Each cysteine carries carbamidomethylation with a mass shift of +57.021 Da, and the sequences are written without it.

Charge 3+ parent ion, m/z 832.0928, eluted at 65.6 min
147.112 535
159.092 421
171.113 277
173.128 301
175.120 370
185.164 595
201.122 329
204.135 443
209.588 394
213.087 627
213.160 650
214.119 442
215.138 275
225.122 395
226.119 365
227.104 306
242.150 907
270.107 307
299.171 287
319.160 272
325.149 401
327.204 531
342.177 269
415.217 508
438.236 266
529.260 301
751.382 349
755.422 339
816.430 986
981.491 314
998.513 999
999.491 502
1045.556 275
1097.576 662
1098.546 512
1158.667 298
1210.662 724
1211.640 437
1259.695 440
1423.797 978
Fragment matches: 147.11 = y1 | 204.14 = y2 | 319.16 = y3 | 816.43 = y7 | 1045.56 = y9 | 1158.67 = y10 | 1259.70 = y11 | 226.12 = b3 | 415.22 = y4-NH3 | 270.11 = int. GPD | 327.20 = int. TKP | 159.09 = immonium W
Shortlist:
1. AGPDTNGSQFFITLTKPTWLDGK [0.90]
Mass error: +1.0 ppm; Backbone bonds with an ion: 8 of 22; From protein: Peptidyl-prolyl cis-trans isomerase C (PPIC, P45877); Protein's organism: Homo sapiens; Precursor neutral mass: 2493.257 Da; Termini: one end was not made by the enzyme; Residues whose order the peaks leave open: A1-P3, D4-I12, T15-K16, P17-L20

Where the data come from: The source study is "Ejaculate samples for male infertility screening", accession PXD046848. Source species: Homo sapiens. Conditions of this sample: material: seminal plasma; clinical group: healthy normozoospermic fertile. Digestion was done with trypsin. Instrument = Q Exactive HF.